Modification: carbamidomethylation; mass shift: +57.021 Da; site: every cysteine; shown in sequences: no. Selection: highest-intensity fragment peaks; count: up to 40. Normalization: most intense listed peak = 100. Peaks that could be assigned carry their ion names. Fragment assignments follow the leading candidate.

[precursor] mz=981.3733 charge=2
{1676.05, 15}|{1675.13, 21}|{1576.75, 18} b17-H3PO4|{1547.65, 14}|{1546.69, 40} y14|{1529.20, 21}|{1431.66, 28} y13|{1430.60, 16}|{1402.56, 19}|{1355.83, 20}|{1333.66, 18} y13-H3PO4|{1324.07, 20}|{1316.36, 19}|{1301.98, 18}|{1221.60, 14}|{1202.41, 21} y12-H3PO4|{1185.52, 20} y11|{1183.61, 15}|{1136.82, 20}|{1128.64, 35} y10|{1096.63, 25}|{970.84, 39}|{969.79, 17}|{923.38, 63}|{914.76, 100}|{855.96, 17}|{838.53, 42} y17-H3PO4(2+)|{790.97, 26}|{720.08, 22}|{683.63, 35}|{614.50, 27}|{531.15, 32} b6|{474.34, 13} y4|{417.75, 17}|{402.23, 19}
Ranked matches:
#1 TSGAVDMDGDAS[+79.9663]DADGELR - 0.99
Mods: phosphorylation on S12; Chemical formula: C72H117N22O38PS; Monoisotopic mass: 1960.7357 Da; Precursor mass error: -1.9 ppm; Bonds covered: 5 of 18; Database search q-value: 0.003

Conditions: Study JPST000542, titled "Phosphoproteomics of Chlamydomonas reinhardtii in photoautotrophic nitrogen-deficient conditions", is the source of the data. Digested with trypsin. Mass spectrometer: LTQ Orbitrap. MS2 resolution: low (0.5 m/z tolerance).